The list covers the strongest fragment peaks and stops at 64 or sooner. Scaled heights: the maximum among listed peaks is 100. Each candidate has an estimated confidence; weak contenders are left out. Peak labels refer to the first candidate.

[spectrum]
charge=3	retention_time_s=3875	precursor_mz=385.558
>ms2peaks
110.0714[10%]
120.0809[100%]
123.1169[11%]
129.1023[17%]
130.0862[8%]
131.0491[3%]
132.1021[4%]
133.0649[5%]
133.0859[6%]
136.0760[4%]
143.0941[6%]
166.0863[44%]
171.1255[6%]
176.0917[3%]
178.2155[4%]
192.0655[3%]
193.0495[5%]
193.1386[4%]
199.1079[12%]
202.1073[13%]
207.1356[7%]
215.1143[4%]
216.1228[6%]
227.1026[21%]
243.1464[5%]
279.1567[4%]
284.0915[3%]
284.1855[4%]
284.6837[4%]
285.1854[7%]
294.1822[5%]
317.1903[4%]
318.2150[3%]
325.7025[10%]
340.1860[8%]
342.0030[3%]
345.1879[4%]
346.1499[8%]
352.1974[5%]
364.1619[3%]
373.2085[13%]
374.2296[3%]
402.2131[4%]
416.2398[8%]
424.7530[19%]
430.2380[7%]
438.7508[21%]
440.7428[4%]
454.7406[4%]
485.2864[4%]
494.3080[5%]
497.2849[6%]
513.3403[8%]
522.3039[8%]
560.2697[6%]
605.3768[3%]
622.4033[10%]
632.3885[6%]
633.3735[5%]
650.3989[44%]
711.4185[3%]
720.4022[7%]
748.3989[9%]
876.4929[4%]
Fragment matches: 110.0714 is imm(H), 120.0809 is imm(F), 166.0863 is y1, 199.1079 is int PE-CO, 227.1026 is int PE, 317.1903 is b6-NH3++, 325.7025 is b6++, 340.1860 is int PEL, 346.1499 is int HPE-H2O, 352.1974 is int TLH, 364.1619 is int HPE, 374.2296 is b7++, 430.2380 is b8-NH3++, 438.7508 is b8++, 513.3403 is b5, 622.4033 is a6, 632.3885 is b6-H2O, 633.3735 is b6-NH3, 650.3989 is b6, 876.4929 is b8
Putative IDs: {"KGITLHPELF": 0.99}
Formula: C55H87N13O14
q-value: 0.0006
Precursor neutral mass: 1153.652 Da
Residues whose order the peaks leave open: K1-L5

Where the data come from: Species: Homo sapiens. Sample conditions: extract: HLA-I bound peptides (immunoprecipitation). Keep in mind that nobody digested this sample with a protease before measuring it. Acquisition details: instrument Orbitrap Fusion Lumos, fragmentation HCD.